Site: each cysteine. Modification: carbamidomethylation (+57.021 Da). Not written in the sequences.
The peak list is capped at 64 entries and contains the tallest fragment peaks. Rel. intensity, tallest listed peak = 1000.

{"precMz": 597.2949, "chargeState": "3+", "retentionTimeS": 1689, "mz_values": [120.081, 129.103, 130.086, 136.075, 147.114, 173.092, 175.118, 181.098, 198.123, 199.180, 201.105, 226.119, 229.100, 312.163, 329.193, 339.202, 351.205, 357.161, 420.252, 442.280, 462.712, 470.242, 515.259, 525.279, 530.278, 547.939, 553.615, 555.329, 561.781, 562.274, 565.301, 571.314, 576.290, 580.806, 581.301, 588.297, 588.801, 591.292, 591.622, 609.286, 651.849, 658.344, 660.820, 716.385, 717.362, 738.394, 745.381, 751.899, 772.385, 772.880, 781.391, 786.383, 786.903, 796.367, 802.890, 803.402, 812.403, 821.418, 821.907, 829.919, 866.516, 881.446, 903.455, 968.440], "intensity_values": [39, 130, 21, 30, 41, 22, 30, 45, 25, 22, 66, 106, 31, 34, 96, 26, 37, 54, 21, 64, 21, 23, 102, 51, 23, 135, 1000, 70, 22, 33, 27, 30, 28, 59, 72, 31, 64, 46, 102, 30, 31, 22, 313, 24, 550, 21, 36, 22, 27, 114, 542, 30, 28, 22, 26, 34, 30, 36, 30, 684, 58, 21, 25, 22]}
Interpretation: MPQLCTRASSSEIPGR - near certain, 99%
Elemental formula: C72H124N24O25S2
Precursor mass error: +1.0 ppm
Share of listed intensity explained: 74%
Bond coverage: 13 of 15
Measured neutral mass: 1788.863 Da
Fragment matches: 175.12 (y1); 329.19 (y3); 442.28 (y4); 571.31 (y5); 658.34 (y6); 745.38 (y7); 903.46 (y9); 530.28 (y10^2+); 580.81 (y11^2+); 660.82 (y12^2+); 717.36 (y13^2+); 781.39 (y14^2+); 829.92 (y15^2+); 553.62 (y15^3+); 229.10 (b2); 357.16 (b3); 470.24 (b4); 312.16 (y3-NH3); 772.39 (y14-H2O^2+); 772.88 (y14-NH3^2+); 821.42 (y15-NH3^2+); 201.11 (a2); 591.29 (prec-H2O^3+); 591.62 (prec-NH3^3+); 198.12 (int. PQ-CO); 226.12 (int. PQ); 339.20 (int. PQL)

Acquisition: Sample conditions: run type: standard. These are HCD spectra. No biological sample was used; the peptides were synthesised.